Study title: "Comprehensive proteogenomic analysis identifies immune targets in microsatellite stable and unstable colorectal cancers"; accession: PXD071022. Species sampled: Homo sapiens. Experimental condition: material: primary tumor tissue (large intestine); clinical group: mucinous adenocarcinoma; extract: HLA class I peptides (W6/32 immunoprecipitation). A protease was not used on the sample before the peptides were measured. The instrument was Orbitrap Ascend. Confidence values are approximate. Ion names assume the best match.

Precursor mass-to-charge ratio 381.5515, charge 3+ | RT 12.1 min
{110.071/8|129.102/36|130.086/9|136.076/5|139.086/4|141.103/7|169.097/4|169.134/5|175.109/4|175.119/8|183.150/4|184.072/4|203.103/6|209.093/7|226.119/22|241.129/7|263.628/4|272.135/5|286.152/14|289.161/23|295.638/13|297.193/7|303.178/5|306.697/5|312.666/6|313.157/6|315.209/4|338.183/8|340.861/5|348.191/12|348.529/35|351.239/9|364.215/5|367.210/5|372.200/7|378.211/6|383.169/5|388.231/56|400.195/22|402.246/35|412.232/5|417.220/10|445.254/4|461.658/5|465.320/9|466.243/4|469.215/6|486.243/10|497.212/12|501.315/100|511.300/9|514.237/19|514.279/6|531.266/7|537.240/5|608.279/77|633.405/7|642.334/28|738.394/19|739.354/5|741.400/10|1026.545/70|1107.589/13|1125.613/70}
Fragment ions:
ion	m/z
y3	388.23
y4	501.32
y5^2+	315.21
b2	286.15
b3	400.20
b4	514.24
b5	642.33
b6^2+	378.21
y5-NH3^2+	306.70
b3-NH3	383.17
b4-NH3	497.21
b5-H2O^2+	312.67
b5-NH3^2+	313.16
b6-NH3	738.39
a3	372.20
a4	486.24
Proposed peptides: {"RENNKINRV": "99%"}
PTMs: none
Calculated mass: 1141.6316 Da
Precursor error: +0.9 ppm
Source protein: Aftiphilin (AFTPH, Q6ULP2)